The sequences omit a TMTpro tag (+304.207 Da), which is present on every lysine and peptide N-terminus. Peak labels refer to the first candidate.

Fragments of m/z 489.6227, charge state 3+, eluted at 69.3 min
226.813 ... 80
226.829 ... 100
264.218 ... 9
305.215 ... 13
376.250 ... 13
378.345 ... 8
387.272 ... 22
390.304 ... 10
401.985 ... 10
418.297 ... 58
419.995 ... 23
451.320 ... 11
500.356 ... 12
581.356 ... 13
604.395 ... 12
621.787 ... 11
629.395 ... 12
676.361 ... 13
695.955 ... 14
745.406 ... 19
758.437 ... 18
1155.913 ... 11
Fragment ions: y3 (387.272), y4 (500.356), y5 (629.395), y6 (758.437), b1 (418.297), b2 (581.356), a1 (390.304), whole tag (305.215)
Top hit: IYQEEIVLR
Chance of being right: 99%
Theoretical neutral mass: 1465.8465 Da
Mass error: -0.2 ppm
Intensity explained: 32%
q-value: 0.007
Source protein: Uncharacterized protein (Bd2087, Q6MLC5)

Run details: The sample originates from Bdellovibrio bacteriovorus HD100. The sample: strain: HD100 and K-12 MG1655; material: cell pellet; genotype: wild type; medium: Ca/HEPES buffer. The digesting enzyme was trypsin. For these measurements the instrument was Orbitrap Fusion Lumos.